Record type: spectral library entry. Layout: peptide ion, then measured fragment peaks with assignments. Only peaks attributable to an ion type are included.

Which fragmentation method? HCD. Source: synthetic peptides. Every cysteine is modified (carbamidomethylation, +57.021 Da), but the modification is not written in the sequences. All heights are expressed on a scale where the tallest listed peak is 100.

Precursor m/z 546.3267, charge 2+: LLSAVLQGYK
147.113	2	y1
159.077	1	int. SA
199.180	64	a2
227.175	44	b2
258.145	1	int. SAV
296.197	1	b3-H2O
314.207	5	b3
367.198	5	y3
367.234	4	b4-H2O
371.229	3	int. LSAV
385.245	2	b4
424.237	4	y8-H2O++
433.242	4	y8++
456.318	1	a5
466.302	1	b5-H2O
480.779	2	y9-H2O++
484.313	3	b5
489.785	3	y9++
495.253	4	y4
537.321	26	p-H2O++
608.340	13	y5
707.408	11	y6
778.446	10	y7
847.467	1	y8-H2O
848.459	1	y8-NH3
865.478	100	y8
978.563	6	y9
Probability correct: 99%

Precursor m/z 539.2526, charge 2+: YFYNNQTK
120.081	30	imm(F)
129.102	2	y1-H2O
130.086	1	y1-NH3
136.075	100	imm(Y)
147.113	2	y1
229.093	2	int. NN
230.149	1	y2-H2O
243.108	4	int. NQ
248.160	4	y2
278.113	6	int. YN
283.143	51	a2
311.138	6	b2
344.156	2	int. NQT
357.151	3	int. NNQ
358.207	3	y3-H2O
359.191	5	y3-NH3
376.218	3	y3
392.155	3	int. YNN
458.198	1	int. NNQT
473.235	4	y4-NH3
490.261	8	y4
520.213	3	int. YNNQ
587.283	4	y5-NH3
604.307	11	y5
749.357	2	y6-H2O
750.341	5	y6-NH3
767.366	25	y6
897.413	2	y7-NH3
914.435	7	y7
Probability correct: 99%

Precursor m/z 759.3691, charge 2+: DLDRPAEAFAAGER
112.087	8	imm(R-NH3)
120.081	11	imm(F)
141.102	3	int. PA-CO
157.108	5	y1-H2O
158.092	10	y1-NH3
159.077	2	int. GE-CO
169.096	5	int. PA
175.119	41	y1
187.071	5	int. GE
201.123	40	a2
219.112	2	int. AF
229.118	14	b2
258.107	2	int. AGE
272.132	2	int. DR
287.134	4	y2-NH3
290.148	2	int. AFA
298.139	8	int. PAE
304.161	2	y2
344.153	14	y3-NH3
361.181	6	y3
369.175	7	int. PAEA
385.219	7	int. LDR
415.193	8	y4-NH3
432.218	7	y4
434.710	5	b8++
472.252	9	a4
483.218	5	b4-NH3
486.231	3	y5-NH3
500.245	24	b4
503.256	9	y5
508.246	4	b9++
509.750	7	y10++
516.242	3	int. PAEAF
543.765	4	b10++
578.794	5	y11-H2O++
579.287	20	b11++
587.283	3	int. PAEAFA
587.801	78	y11++
633.297	2	y6-NH3
636.799	3	y12-NH3++
645.313	6	y12++
650.324	11	y6
668.329	2	b6
692.850	3	y13-H2O++
701.856	76	y13++
721.361	28	y7
750.365	9	p-H2O++
750.856	18	p-NH3++
769.387	4	a7
780.351	2	b7-NH3
797.378	11	b7
832.389	3	y8-H2O
840.414	2	a8
850.402	13	y8
868.414	17	b8
921.441	15	y9
987.486	7	a9
1000.487	5	y10-H2O
1001.471	4	y10-NH3
1015.484	11	b9
1018.493	100	y10
1058.525	10	a10
1086.521	10	b10
1129.564	11	a11
1157.561	12	b11
1186.575	2	a12
1214.579	5	b12
1272.595	7	y12-NH3
1315.627	12	a13
1343.623	9	b13
Probability correct: 99%

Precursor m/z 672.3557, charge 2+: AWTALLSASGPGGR
175.118	13	y1
199.179	20	int. LL-CO
201.123	6	int. LS
212.104	4	int. GPG
227.174	13	int. LL
230.129	8	a2
242.113	7	int. SGP
258.122	27	b2
268.166	6	int. TAL-H2O
286.175	10	int. TAL
341.161	9	b3-H2O
359.170	9	b3
386.214	13	y4
412.199	17	b4-H2O
430.207	9	b4
515.294	10	a5
525.281	13	b5-H2O
530.266	32	y6
534.794	9	y12-H2O++
543.290	19	b5
601.305	39	y7
656.376	9	b6
663.351	23	p-H2O++
688.334	100	y8
801.418	80	y9
914.503	34	y10
1086.581	35	y12
Probability correct: 99%